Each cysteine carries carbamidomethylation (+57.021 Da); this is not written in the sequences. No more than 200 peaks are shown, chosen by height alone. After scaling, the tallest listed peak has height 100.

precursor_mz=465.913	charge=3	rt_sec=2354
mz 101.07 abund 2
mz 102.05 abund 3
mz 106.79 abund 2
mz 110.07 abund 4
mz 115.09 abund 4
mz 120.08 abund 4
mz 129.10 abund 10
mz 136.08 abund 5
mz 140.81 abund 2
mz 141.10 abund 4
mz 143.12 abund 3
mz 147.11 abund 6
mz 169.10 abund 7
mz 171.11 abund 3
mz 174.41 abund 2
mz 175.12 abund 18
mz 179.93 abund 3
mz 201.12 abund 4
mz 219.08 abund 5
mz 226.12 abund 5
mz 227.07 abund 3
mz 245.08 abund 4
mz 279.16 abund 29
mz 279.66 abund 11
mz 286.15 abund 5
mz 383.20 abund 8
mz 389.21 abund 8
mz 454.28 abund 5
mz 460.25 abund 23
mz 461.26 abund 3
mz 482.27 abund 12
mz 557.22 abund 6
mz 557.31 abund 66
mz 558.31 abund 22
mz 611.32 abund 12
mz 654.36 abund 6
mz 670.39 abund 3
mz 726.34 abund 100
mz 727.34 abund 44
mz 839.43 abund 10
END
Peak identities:
- immonium E, 102.05
- internal PA-CO, 141.10
- internal AV-CO, 143.12
- internal PA, 169.10
- internal AV, 171.11
- y1, 175.12
- internal ED-H2O, 227.07
- internal ED, 245.08
- y5^2+, 279.16
- y5^2+ M+1, 279.66
- b2, 286.15
- b3, 383.20
- y3, 389.21
- a4, 454.28
- y4, 460.25
- b4, 482.27
- y5, 557.31
- y5 M+1, 558.31
- b5, 611.32
- y6, 670.39
- b6, 726.34
- b6 M+1, 727.34
- b7, 839.43
Sequences that fit:
#1 REPVEDIPAVDR [confident, 99%]
Molecular formula: C59H98N18O21; Monoisotopic mass: 1394.7154 Da; Protein match: Transmembrane protein (TGME49_222300, S8GU09); Precursor neutral mass: 1394.717 Da

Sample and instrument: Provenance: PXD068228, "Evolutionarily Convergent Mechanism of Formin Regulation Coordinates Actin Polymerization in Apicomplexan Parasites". This one is from Toxoplasma gondii ME49. Recorded for this sample: strain: ME49; extract: in-gel tryptic digest. The protease used was trypsin. The data come from Orbitrap Eclipse.